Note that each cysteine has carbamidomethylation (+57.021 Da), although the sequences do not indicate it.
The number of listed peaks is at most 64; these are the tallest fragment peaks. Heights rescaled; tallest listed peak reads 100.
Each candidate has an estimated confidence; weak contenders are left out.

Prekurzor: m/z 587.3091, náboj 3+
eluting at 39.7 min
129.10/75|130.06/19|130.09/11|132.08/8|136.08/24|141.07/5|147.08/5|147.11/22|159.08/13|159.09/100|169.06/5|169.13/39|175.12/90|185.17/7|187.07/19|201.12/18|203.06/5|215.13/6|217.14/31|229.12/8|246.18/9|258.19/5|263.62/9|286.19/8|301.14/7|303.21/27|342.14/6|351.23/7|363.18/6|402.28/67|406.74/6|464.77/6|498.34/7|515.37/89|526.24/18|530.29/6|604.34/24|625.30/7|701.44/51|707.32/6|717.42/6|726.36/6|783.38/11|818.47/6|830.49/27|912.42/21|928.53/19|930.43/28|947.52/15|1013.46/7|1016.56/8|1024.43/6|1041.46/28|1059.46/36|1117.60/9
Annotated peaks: 175.12 [y1 +R]; 303.21 [y2 +K]; 402.28 [y3 +V]; 515.37 [y4 +L]; 258.19 [y4^2+]; 701.44 [y5 +W]; 351.23 [y5^2+]; 830.49 [y6 +E]; 1016.56 [y8 +GE]; 1117.60 [y9 +T]; 187.07 [b2 +EG]; 930.43 [b9]; 1059.46 [b10 +E]; 286.19 [y2-NH3]; 498.34 [y4-NH3]; 406.74 [y6-H2O^2+]; 169.06 [b2-H2O]; 526.24 [b5-H2O]; 263.62 [b5-H2O^2+]; 625.30 [b6-H2O]; 726.36 [b7-H2O]; 783.38 [b8-H2O]; 912.42 [b9-H2O]; 1041.46 [b10-H2O]; 159.08 [a2]; 201.12 [internal VT]; 159.09 [immonium W]
Proposed peptide: EGSNRVTGEEWLVKR
Match confidence: firm
PTMs: none
Elemental formula: C75H122N24O25
Theoretical neutral mass: 1758.9013 Da
Precursor error: +2.4 ppm
Intensity explained: 65%
Bond coverage: 9 of 14
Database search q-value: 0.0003
Neutral mass: 1758.905 Da
Stretches of unproven order: E1-G2, S3-V6, G8-E9

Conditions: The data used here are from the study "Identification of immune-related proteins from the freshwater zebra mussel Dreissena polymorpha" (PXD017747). Material from Dreissena polymorpha was analysed. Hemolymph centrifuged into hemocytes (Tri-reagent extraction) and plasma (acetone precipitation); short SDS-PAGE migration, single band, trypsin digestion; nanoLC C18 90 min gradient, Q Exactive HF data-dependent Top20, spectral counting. The protease used was trypsin. Which instrument? Q Exactive HF.